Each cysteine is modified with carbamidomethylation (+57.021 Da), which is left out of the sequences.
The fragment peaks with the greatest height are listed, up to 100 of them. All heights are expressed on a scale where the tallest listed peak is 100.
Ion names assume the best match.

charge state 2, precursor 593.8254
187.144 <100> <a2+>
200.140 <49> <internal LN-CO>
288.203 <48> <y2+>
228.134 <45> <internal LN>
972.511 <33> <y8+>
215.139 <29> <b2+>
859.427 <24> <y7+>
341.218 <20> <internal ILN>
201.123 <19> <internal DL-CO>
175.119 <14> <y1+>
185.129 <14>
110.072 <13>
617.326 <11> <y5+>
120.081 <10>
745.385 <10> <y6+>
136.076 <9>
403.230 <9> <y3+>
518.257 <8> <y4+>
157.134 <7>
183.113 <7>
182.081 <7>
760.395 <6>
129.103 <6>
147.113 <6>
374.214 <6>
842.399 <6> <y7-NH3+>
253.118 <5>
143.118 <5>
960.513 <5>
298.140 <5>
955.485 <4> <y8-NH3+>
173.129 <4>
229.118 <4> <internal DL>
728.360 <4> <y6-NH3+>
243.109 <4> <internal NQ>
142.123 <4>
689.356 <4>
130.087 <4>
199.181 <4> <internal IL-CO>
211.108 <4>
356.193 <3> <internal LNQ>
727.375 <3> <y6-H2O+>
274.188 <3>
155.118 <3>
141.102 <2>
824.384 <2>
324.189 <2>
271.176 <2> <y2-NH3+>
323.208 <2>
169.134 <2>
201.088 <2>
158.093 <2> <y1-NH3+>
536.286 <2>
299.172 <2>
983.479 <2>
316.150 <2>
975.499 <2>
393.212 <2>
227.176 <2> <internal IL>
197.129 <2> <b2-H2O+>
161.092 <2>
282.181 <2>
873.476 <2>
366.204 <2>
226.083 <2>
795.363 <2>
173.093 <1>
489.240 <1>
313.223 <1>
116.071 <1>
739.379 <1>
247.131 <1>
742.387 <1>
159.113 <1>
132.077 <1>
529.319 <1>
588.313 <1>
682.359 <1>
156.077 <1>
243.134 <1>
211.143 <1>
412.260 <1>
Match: TILNQVDDLR
Match confidence: firm, 99%
Modifications: none; Chemical formula: C50H87N15O18; Calculated mass: 1185.6354 Da; Mass error: +0.8 ppm; Bond coverage: 8 of 9; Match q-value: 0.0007; Measured neutral mass: 1185.636 Da

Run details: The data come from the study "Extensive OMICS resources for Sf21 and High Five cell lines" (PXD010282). The study covers Spodoptera frugiperda and Trichoplusia ni. Recorded for this sample: strain: Sf21; material: cells; extract: tryptic peptides, high pH reversed-phase prefractionated; method: MaxQuant Andromeda peak list, HCD FTMS. Proteolysis: trypsin. Processing: isotope clusters collapsed and converted to charge 1; other peaks left as measured.